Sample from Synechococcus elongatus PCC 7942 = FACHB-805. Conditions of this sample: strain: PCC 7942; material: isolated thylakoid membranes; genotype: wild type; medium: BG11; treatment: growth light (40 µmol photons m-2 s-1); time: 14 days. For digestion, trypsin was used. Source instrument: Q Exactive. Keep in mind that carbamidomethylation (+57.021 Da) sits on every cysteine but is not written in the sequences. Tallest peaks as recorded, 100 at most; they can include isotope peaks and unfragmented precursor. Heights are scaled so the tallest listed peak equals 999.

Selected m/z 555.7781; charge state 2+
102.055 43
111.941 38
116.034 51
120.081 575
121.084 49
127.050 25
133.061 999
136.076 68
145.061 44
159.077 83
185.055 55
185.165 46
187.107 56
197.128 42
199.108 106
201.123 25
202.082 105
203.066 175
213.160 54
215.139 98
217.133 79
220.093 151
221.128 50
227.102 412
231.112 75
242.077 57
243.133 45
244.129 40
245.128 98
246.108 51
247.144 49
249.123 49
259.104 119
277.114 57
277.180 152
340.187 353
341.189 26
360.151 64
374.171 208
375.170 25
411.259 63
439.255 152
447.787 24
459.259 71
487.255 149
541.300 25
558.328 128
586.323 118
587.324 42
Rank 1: FPELVFTGSN
Confidence: 99%
Competing matches: none
Modifications: none
Elemental formula: C52H75N11O16
Cleavages seen: 7 of 9
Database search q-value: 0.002
Measured neutral mass: 1109.542 Da
Residues the ladder does not order: F1-P2, F6-T7
Assignments: 133.061 = y1, 120.081 = imm F, 227.102 = internal-PE, 340.187 = internal-PEL, 374.171 = b3, 203.066 = y2-NH3, 439.255 = internal-PELV, 220.093 = y2, 487.255 = b4, 558.328 = a5, 259.104 = y3-H2O, 586.323 = b5, 199.108 = internal-PE-CO, 202.082 = y2-H2O, 215.139 = internal-EL-CO, 245.128 = b2, 159.077 = internal-TG, 217.133 = a2, 231.112 = internal-FT-H2O, 459.259 = a4, 360.151 = y4-H2O, 277.114 = y3, 213.160 = internal-LV, 246.108 = internal-TGS, 116.034 = y1-NH3, 221.128 = internal-FT-CO, 247.144 = internal-VF, 121.084 = imm F isotope, 249.123 = internal-FT, 185.165 = internal-LV-CO, 243.133 = internal-EL, 145.061 = internal-GS, 102.055 = imm E, 587.324 = b5 isotope, 341.189 = internal-PEL isotope, 127.050 = internal-GS-H2O